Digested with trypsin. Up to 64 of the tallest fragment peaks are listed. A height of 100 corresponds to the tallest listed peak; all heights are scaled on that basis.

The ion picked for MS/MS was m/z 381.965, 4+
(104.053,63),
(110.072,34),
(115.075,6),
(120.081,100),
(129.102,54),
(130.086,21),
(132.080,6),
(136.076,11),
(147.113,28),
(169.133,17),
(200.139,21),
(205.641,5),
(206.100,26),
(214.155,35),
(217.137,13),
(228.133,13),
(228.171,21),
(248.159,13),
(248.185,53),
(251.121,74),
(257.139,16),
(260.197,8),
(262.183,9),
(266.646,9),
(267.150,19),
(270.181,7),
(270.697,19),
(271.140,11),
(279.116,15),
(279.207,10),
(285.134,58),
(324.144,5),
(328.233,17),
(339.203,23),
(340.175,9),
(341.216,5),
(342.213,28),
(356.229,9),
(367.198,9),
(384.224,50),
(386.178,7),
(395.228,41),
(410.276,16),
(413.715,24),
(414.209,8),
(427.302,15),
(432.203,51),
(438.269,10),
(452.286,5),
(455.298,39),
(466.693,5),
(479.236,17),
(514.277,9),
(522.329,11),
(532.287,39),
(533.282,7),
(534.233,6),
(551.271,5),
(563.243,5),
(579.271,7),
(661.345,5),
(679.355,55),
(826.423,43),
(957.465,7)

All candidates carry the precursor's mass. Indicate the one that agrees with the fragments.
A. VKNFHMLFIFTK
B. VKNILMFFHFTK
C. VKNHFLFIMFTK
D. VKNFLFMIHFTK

B, peptide VKNILMFFHFTK.

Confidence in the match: firm
Peak labels:
y1: 147.11
y2: 248.16
y3: 395.23
y4: 532.29
y4^2: 266.65
y5: 679.36
y6: 826.42
y6^2: 413.72
y7: 957.47
y7^2: 479.24
b2: 228.17
b3: 342.21
b4: 455.30
y1-H2O: 129.10
y1-NH3: 130.09
y4-H2O: 514.28
y5-H2O: 661.35
b4-NH3: 438.27
a4: 427.30
NI-CO internal: 200.14
NI internal: 228.13
MF-CO internal: 251.12
FH-CO internal: 257.14
MF internal: 279.12
FH internal: 285.13
NIL internal: 341.22
KNI internal: 356.23
FFH internal: 432.20
MFFH internal: 563.24
FFHF internal: 579.27
imm(M): 104.05
imm(H): 110.07
imm(F): 120.08